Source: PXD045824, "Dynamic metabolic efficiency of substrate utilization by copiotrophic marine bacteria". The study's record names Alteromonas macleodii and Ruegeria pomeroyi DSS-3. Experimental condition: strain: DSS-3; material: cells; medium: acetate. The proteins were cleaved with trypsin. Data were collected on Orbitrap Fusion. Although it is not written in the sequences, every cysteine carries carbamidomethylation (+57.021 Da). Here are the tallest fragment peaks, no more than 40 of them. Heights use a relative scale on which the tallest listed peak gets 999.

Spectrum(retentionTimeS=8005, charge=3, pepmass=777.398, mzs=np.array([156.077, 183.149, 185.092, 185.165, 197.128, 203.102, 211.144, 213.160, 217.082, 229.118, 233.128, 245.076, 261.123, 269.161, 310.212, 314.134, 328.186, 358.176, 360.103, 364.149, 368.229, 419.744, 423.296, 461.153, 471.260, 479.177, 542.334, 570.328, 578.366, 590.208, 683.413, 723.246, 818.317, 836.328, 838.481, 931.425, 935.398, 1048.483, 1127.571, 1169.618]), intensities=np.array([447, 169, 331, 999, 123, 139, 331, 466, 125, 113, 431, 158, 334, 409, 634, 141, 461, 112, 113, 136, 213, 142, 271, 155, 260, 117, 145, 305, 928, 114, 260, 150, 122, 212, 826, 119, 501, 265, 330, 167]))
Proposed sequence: VIDEDTFDLITTEPYPLVLH (99%)
PTMs: none
Formula: C108H164N22O35
Bond coverage: 10 of 19
Protein match: Oligopeptide/dipeptide ABC transporter, periplasmic substrate-binding protein (SPO3774, Q5LLZ1)
Protein's organism: Ruegeria pomeroyi
Order taken from the database: V1-I2, E4-D8, T11-E13, P14-Y15, P16-L17
Matched peaks: 156.077 is y1, 269.161 is y2, 368.229 is y3, 578.366 is y5, 838.481 is y7, 419.744 is y7++, 1169.618 is y10, 213.160 is b2, 328.186 is b3, 935.398 is b8, 1048.483 is b9, 185.165 is a2, 183.149 is internal-PL-CO, 185.092 is internal-TT-H2O, 203.102 is internal-TT, 211.144 is internal-PL, 217.082 is internal-DT, 229.118 is internal-ID, 233.128 is internal-PY-CO, 245.076 is internal-DE, 261.123 is internal-PY, 310.212 is internal-PLV, 358.176 is internal-PYP, 360.103 is internal-DED, 364.149 is internal-DTF, 423.296 is internal-PLVL, 461.153 is internal-DEDT, 471.260 is internal-PYPL, 479.177 is internal-DTFD, 570.328 is internal-PYPLV, 683.413 is internal-PYPLVL